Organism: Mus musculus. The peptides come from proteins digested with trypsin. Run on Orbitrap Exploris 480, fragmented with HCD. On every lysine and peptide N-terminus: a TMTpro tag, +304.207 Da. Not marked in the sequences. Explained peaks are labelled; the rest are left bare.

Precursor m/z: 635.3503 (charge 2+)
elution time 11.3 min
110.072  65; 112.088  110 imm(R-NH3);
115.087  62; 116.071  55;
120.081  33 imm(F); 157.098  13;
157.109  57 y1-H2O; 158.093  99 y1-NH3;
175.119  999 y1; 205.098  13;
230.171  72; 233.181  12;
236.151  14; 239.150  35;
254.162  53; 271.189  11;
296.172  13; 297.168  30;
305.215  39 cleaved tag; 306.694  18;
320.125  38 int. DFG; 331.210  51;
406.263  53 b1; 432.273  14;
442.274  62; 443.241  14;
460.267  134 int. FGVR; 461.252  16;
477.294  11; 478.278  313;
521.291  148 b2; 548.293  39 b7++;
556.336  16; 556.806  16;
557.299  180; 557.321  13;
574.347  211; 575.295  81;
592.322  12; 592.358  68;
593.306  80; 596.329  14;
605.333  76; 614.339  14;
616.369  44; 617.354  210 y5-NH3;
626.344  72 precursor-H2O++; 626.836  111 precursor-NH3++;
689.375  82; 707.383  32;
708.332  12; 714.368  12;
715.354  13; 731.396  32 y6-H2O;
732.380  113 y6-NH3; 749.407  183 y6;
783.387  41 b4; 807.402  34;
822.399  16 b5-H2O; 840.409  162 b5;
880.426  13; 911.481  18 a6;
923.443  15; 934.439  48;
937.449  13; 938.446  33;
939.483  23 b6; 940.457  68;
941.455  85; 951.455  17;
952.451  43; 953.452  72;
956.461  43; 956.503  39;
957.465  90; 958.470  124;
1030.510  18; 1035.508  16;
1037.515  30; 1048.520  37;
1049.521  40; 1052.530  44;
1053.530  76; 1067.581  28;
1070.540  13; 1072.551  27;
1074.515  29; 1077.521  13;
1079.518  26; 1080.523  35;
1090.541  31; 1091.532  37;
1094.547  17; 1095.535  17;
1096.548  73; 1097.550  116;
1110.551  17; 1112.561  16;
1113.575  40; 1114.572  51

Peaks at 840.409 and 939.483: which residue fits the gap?
Observed difference: 99.074. Matching residue: valine (V). Residue mass: 99.068.

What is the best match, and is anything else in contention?
  TDDFGVRR (95%)

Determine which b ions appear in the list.
b1, b2, b4, b5, b6 and b7.

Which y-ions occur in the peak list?
y1 and y6.